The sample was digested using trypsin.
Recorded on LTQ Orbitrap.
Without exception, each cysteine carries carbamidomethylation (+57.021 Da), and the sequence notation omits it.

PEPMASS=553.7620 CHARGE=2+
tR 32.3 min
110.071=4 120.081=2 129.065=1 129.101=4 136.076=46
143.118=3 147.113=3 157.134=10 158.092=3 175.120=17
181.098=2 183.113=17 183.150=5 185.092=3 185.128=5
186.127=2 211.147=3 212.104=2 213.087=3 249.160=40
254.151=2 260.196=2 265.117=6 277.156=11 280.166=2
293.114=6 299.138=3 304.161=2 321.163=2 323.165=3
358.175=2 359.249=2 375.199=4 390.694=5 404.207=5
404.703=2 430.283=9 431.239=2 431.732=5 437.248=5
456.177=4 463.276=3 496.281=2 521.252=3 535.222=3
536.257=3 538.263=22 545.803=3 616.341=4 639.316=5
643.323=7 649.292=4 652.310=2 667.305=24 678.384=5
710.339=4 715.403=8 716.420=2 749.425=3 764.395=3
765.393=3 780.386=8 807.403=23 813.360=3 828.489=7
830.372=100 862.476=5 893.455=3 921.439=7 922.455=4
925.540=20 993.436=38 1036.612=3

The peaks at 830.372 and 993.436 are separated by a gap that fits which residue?
A difference of 163.064 is observed; it matches tyrosine (Y), residue mass 163.063.

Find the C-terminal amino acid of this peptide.
Arginine, symbol R.

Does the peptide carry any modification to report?
No reportable modification.

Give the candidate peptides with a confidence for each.
IYYEYAER
ID confidence: very high
Not ruled out: nothing close

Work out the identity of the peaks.
y1 +R 175.120, y2 +E 304.161, y3 +A 375.199, y4 +Y 538.263, y5 +E 667.305, y6 +Y 830.372, y7 +Y 993.436, b2 +IY 277.156, y1-NH3 158.092, y3-NH3 358.175, y5-H2O 649.292, a2 249.160, int. YE-CO 265.117, int. YE 293.114, int. YYE 456.177, imm Y 136.076

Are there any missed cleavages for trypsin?
No.

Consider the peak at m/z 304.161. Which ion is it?
That's y2 at m/z 304.161, in other words the last 2 residues (ER), charge 1+.

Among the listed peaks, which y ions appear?
y1, y2, y3, y4, y5, y6 and y7.